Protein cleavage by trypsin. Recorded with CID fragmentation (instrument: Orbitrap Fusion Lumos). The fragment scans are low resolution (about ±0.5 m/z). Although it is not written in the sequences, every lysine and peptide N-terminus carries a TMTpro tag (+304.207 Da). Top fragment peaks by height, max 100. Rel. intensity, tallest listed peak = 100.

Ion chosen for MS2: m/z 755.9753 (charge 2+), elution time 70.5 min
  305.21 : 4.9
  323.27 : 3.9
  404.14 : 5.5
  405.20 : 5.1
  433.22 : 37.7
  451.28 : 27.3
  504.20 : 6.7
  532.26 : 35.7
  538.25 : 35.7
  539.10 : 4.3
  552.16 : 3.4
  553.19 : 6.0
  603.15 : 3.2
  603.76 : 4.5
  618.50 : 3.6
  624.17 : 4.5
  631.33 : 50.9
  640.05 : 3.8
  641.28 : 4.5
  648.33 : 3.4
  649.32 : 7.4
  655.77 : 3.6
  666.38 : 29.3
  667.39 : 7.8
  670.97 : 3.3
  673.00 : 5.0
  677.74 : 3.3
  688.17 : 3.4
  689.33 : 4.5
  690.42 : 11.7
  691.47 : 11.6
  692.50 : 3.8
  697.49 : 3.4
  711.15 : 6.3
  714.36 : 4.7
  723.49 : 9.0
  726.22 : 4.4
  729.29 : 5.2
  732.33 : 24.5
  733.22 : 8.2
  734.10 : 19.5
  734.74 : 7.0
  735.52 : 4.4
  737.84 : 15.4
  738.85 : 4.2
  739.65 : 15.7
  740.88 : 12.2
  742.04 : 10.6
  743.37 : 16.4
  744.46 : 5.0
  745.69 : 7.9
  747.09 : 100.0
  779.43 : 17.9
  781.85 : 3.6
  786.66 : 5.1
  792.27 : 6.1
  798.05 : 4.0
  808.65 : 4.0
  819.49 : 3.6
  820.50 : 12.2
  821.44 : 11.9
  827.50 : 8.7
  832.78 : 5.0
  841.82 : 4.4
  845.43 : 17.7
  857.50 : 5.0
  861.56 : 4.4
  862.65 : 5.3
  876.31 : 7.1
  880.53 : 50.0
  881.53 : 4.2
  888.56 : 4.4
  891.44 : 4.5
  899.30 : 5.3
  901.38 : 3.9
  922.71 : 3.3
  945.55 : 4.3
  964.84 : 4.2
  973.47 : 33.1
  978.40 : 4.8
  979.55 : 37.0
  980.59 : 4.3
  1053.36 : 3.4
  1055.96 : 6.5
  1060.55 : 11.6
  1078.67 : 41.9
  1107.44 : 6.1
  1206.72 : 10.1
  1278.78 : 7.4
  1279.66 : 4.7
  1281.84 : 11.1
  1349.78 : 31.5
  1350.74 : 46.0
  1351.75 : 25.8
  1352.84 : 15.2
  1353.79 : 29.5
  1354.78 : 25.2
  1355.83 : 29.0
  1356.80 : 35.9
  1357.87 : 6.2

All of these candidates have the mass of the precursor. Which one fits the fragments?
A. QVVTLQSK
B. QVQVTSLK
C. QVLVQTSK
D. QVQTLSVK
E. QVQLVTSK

Candidate A: QVVTLQSK.

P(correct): 0.99
Fragment ions: 451.28 y1+; 538.25 y2+; 666.38 y3+; 779.43 y4+; 880.53 y5+; 979.55 y6+; 1078.67 y7+; 433.22 b1+; 532.26 b2+; 631.33 b3+; 732.33 b4+; 845.43 b5+; 973.47 b6+; 1060.55 b7+; 648.33 y3-H2O+; 649.32 y3-NH3+; 714.36 b4-H2O+; 827.50 b5-H2O+; 504.20 a2+; 945.55 a6+; 747.09 precursor-H2O++; 539.10 y2+ iso1; 667.39 y3+ iso1; 733.22 b4+ iso1; 881.53 y5+ iso1; 980.59 y6+ iso1